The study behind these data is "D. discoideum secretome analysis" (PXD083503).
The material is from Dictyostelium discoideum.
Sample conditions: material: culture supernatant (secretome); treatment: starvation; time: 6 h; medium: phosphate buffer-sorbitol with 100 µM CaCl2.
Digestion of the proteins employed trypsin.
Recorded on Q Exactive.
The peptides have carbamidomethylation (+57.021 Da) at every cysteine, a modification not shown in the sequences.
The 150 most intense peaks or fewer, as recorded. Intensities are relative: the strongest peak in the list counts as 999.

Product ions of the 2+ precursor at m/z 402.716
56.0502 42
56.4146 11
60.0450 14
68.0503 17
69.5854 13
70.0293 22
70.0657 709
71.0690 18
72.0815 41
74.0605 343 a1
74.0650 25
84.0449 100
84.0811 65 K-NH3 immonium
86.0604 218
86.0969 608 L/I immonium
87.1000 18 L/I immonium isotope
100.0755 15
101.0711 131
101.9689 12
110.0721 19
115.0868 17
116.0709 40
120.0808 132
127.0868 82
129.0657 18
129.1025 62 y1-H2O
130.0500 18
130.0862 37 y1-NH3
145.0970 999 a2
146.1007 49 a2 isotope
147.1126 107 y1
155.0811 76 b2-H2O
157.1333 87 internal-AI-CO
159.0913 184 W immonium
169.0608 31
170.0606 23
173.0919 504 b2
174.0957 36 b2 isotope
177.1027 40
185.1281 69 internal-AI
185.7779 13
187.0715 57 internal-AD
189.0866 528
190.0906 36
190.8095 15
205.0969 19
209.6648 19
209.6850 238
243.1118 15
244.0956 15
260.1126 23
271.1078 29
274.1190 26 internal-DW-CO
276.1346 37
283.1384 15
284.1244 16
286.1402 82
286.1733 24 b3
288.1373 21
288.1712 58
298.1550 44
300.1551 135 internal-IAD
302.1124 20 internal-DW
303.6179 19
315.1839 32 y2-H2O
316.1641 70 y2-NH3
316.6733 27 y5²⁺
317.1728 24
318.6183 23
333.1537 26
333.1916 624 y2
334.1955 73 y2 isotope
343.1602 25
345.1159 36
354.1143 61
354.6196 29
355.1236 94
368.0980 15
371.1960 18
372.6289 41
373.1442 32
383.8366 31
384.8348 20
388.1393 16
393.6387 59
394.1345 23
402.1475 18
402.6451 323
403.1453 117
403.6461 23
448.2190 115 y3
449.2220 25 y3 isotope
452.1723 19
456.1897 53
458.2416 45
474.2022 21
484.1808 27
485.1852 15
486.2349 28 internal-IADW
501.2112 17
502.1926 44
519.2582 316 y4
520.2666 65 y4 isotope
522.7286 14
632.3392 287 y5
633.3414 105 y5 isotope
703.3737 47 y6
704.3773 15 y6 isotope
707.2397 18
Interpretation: TAIADWK (prob. 99%)
Mods: none; Intensity explained: 55%; Bond coverage: 6 of 6; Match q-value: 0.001; Measured neutral mass: 803.417 Da; Stretches of unproven order: none